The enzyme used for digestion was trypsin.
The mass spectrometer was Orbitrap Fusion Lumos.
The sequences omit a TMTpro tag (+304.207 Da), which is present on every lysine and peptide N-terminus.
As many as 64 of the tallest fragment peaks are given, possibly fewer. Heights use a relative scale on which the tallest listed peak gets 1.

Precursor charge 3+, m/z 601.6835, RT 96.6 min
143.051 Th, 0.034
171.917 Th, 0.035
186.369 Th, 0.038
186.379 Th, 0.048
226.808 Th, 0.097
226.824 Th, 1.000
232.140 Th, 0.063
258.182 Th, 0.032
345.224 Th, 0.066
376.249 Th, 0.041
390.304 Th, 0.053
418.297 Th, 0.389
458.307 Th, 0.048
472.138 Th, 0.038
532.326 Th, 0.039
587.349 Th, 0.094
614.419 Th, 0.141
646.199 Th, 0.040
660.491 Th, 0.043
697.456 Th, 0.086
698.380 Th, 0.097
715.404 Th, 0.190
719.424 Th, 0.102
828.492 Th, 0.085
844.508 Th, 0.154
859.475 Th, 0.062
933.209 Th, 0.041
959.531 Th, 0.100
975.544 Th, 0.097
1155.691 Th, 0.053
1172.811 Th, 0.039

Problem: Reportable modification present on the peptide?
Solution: No.

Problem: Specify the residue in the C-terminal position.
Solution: R, that is, arginine.

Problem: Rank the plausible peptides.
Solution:
* IPVTEMIQEIIGR (confidence 0.99)

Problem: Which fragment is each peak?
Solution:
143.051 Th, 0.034 [none]
171.917 Th, 0.035 [none]
186.369 Th, 0.038 [none]
186.379 Th, 0.048 [none]
226.808 Th, 0.097 [none]
226.824 Th, 1.000 [none]
232.140 Th, 0.063 [y2]
258.182 Th, 0.032 [none]
345.224 Th, 0.066 [y3]
376.249 Th, 0.041 [none]
390.304 Th, 0.053 [a1]
418.297 Th, 0.389 [b1]
458.307 Th, 0.048 [y4]
472.138 Th, 0.038 [none]
532.326 Th, 0.039 [none]
587.349 Th, 0.094 [y5]
614.419 Th, 0.141 [b3]
646.199 Th, 0.040 [none]
660.491 Th, 0.043 [none]
697.456 Th, 0.086 [b4-H2O]
698.380 Th, 0.097 [y6-NH3]
715.404 Th, 0.190 [y6]
719.424 Th, 0.102 [none]
828.492 Th, 0.085 [y7]
844.508 Th, 0.154 [b5]
859.475 Th, 0.062 [none]
933.209 Th, 0.041 [none]
959.531 Th, 0.100 [y8]
975.544 Th, 0.097 [b6]
1155.691 Th, 0.053 [none]
1172.811 Th, 0.039 [none]

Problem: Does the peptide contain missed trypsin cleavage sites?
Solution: None present.

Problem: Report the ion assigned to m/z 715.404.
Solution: The peak at m/z 715.404 comes from y6, that is, the last 6 residues (QEIIGR), charge 1+.

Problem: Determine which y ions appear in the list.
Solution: y2, y3, y4, y5, y6, y7 and y8.

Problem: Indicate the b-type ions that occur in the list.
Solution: b1, b3, b5 and b6.